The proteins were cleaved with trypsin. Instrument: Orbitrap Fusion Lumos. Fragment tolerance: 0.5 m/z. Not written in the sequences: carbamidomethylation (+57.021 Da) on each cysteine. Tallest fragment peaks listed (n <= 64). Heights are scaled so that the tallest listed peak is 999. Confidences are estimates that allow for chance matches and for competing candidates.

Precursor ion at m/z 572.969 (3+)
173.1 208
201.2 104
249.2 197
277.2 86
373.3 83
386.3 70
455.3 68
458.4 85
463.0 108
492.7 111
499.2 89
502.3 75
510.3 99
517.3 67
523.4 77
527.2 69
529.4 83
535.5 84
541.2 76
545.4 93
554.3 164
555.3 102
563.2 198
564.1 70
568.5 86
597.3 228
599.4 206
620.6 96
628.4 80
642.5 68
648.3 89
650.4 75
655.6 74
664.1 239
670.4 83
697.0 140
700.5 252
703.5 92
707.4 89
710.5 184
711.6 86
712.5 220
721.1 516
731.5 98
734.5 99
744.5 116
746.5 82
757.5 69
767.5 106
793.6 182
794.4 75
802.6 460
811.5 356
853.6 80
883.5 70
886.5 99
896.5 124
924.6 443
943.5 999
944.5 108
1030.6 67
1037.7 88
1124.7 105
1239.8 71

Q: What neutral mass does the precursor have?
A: 1715.885 Da, the result of (m/z minus 1.00728) times 3.

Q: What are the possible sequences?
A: IYNSDSILTLSHTPR
Match confidence: 0.99

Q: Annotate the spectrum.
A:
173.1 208 unknown
201.2 104 unknown
249.2 197 a2
277.2 86 b2
373.3 83 y3
386.3 70 unknown
455.3 68 unknown
458.4 85 unknown
463.0 108 y8^2
492.7 111 unknown
499.2 89 unknown
502.3 75 unknown
510.3 99 y4
517.3 67 unknown
523.4 77 unknown
527.2 69 unknown
529.4 83 unknown
535.5 84 y14^3
541.2 76 unknown
545.4 93 unknown
554.3 164 unknown
555.3 102 unknown
563.2 198 y10^2
564.1 70 unknown
568.5 86 unknown
597.3 228 y5
599.4 206 unknown
620.6 96 y11^2
628.4 80 unknown
642.5 68 unknown
648.3 89 unknown
650.4 75 unknown
655.6 74 unknown
664.1 239 y12^2 or b12-H2O^2
670.4 83 unknown
697.0 140 unknown
700.5 252 unknown
703.5 92 unknown
707.4 89 unknown
710.5 184 y6
711.6 86 y6 isotope
712.5 220 unknown
721.1 516 y13^2
731.5 98 unknown
734.5 99 unknown
744.5 116 unknown
746.5 82 unknown
757.5 69 unknown
767.5 106 unknown
793.6 182 unknown
794.4 75 unknown
802.6 460 y14^2
811.5 356 y7
853.6 80 unknown
883.5 70 unknown
886.5 99 unknown
896.5 124 unknown
924.6 443 y8
943.5 999 unknown
944.5 108 unknown
1030.6 67 unknown
1037.7 88 y9
1124.7 105 y10
1239.8 71 y11

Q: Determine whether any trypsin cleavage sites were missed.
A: Zero.

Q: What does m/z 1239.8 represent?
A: m/z 1239.8 is y11: the last 11 residues (DSILTLSHTPR), charge 1+.